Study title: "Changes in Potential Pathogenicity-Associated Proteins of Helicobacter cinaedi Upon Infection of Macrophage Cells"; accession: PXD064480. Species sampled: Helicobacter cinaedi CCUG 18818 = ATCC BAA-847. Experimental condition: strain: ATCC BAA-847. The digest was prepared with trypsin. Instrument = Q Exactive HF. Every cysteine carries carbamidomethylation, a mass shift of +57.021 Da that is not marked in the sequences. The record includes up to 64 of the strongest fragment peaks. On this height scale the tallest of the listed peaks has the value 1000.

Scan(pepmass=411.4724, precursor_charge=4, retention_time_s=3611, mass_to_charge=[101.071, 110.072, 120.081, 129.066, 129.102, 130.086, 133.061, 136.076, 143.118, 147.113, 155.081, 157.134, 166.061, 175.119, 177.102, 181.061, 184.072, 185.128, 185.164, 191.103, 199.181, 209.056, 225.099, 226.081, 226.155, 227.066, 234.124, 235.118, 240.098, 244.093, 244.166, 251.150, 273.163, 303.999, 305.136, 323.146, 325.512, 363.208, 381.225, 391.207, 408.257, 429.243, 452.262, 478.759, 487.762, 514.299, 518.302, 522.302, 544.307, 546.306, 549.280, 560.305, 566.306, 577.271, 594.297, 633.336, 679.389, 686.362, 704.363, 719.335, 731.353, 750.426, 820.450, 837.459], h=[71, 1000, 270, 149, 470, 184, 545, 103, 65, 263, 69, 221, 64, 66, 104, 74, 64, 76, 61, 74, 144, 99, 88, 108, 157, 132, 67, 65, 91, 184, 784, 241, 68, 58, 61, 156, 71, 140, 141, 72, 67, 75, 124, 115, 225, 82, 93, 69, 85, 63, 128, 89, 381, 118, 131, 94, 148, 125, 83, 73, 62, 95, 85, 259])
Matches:
1) DQQALLHSALNAHPK (prob. 0.99)
Elemental formula: C71H115N23O22; Intensity explained: 62%; Bonds covered: 11 of 14
Fragment ions:
imm. Q	101.071
imm. H	110.072
y1-H2O	129.102
y1-NH3	130.086
y1	147.113
internal AL-CO	157.134
internal AL	185.128
internal HS	225.099
b2-H2O	226.081
y2-H2O	226.155
b2-NH3	227.066
internal HP	235.118
b2	244.093
y2	244.166
internal LH	251.150
internal NAH	323.146
y9^3+	325.512
y10^3+	363.208
y3	381.225
y4	452.262
y9-H2O^2+	478.759
y9^2+	487.762
y10^2+	544.307
y5-NH3	549.280
y5	566.306
y6	679.389
y7	750.426
y8	837.459